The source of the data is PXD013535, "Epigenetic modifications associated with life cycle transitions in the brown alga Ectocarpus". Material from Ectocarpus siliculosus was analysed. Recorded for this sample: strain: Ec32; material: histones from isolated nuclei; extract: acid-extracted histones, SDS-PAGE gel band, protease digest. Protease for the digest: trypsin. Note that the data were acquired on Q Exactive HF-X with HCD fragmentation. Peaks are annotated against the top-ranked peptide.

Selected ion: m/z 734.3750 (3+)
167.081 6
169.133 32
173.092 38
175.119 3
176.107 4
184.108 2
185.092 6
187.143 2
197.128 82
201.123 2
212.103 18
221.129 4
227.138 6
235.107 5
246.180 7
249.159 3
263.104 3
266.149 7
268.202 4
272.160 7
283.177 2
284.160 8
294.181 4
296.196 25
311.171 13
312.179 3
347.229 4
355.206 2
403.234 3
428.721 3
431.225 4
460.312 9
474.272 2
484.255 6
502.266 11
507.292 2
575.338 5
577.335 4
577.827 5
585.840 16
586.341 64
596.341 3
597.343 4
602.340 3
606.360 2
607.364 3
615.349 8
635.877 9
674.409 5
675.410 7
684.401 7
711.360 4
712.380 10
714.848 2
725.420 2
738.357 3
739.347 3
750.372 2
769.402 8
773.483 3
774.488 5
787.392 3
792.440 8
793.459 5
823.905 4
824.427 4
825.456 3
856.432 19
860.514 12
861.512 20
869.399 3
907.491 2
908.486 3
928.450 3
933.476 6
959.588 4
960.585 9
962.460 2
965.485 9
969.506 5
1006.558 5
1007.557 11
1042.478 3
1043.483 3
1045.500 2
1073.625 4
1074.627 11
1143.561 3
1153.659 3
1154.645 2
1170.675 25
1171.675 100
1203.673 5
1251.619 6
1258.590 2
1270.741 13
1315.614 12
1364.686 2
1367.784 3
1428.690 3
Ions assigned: y_3 (355.206), y_6 (712.380), y_7 (769.402), y_8 (856.432), y_8^2 (428.721), y_9 (969.506), y_10 (1143.561), y_11 (1258.590), y_12 (1315.614), y_13 (1428.690), y_13^2 (714.848), y_14^2 (750.372), y_15^2 (823.905), y_18^2 (965.485), b_2 (173.092), b_3 (272.160), y_8-CH4SO (792.440), y_12-CH4SO (1251.619), y_18-CH4SO^2 (933.476)
Interpretation: TAVPSVFAIGDC[Propionamide]ISGPM[Oxidation]LAHK
Confidence: 40%
Observed mass: 2200.103 Da